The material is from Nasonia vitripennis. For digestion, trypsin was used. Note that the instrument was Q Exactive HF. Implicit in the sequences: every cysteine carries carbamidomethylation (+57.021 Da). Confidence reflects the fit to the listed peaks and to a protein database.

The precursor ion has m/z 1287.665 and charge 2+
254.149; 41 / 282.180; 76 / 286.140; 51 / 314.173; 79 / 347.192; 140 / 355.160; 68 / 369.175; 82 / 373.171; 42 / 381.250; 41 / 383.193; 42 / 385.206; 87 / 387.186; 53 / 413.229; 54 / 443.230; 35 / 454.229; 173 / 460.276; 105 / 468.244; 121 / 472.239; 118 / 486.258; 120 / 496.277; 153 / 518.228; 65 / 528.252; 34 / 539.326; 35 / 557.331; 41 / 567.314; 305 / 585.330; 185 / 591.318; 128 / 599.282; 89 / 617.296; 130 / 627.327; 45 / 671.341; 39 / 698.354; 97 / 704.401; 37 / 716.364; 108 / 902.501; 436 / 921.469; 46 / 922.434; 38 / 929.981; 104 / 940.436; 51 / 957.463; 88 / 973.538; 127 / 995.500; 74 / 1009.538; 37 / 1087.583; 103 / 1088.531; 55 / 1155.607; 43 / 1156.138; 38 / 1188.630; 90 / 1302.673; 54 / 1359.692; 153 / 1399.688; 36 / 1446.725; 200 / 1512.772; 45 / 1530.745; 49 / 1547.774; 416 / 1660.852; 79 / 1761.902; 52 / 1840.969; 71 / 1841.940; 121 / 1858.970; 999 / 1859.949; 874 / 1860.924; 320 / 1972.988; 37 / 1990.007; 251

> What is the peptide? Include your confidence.
VVDASIMPTITSGNTNAPTLMIAEK
How sure: 0.99

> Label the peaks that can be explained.
1858.970 y18; 902.501 y8; 1547.774 y15; 567.314 b6-H2O; 1990.007 y19; 1446.725 y14; 454.229 b5-H2O; 1359.692 y13; 347.192 y3; 591.318 y5; 973.538 y9; 1841.940 y18-NH3; 472.239 b5; 716.364 b7; 460.276 y4; 929.981 y18 2+; 1087.583 y10; 698.354 b7-H2O; 1188.630 y11; 385.206 b4; 1660.852 y16; 314.173 b3; 995.500 y19 2+; 1302.673 y12; 387.186 internal DASI; 1761.902 y17; 286.140 internal VDA; 1530.745 y15-NH3; 921.469 y18-NH3 2+; 373.171 internal VDAS; 671.341 y13-H2O 2+; 704.401 y6; 1009.538 b10-H2O; 443.230 internal IMPT

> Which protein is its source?
Glucose-methanol-choline oxidoreductase N-terminal domain-containing protein (A0A7M7IUA2), residues 662 to 686.

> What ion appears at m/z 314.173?
Peak at m/z 314.173, assigned b3: the first 3 residues (VVD), charge 1+.

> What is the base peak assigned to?
You are looking at y18 at m/z 1858.970, which corresponds to the last 18 residues (PTITSGNTNAPTLMIAEK), charge 1+.

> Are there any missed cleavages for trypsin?
There are none.